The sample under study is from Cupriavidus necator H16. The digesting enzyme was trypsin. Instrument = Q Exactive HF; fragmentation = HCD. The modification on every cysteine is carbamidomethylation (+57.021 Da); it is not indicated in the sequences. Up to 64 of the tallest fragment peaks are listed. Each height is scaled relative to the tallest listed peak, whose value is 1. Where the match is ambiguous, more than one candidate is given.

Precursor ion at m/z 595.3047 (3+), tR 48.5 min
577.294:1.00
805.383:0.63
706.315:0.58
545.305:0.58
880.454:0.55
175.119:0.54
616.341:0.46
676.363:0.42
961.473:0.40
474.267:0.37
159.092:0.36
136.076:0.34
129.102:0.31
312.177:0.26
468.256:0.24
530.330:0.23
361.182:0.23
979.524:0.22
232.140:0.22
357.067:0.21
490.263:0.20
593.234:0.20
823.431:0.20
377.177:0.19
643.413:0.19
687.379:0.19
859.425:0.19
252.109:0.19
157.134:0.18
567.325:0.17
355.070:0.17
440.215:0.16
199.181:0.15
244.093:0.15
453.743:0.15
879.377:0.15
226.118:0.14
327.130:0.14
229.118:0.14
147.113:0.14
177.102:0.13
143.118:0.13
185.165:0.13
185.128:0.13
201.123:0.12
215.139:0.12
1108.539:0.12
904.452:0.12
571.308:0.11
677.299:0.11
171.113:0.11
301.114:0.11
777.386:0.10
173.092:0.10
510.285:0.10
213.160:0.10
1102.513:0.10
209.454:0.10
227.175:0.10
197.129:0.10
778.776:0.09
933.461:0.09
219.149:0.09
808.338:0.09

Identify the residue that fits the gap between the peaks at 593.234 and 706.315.
For a gap of 113.081, the match is leucine or isoleucine (L/I), with residue mass 113.084.

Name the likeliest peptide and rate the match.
{"NHPDELVVGFVSISDR": "99%"}

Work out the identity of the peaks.
175.119: y1
377.177: y3
490.263: y4
577.294: y5
676.363: y6
823.431: y7
880.454: y8
979.524: y9
252.109: b2
593.234: b5
706.315: b6
805.383: b7
904.452: b8
961.473: b9
1108.539: b10
777.386: a7

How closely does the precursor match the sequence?
Since the calculated m/z is 595.3040, the error works out to +1.2 ppm.

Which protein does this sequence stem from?
Molybdopterin adenylyltransferase (mog, Q0K885), residues 11 to 26.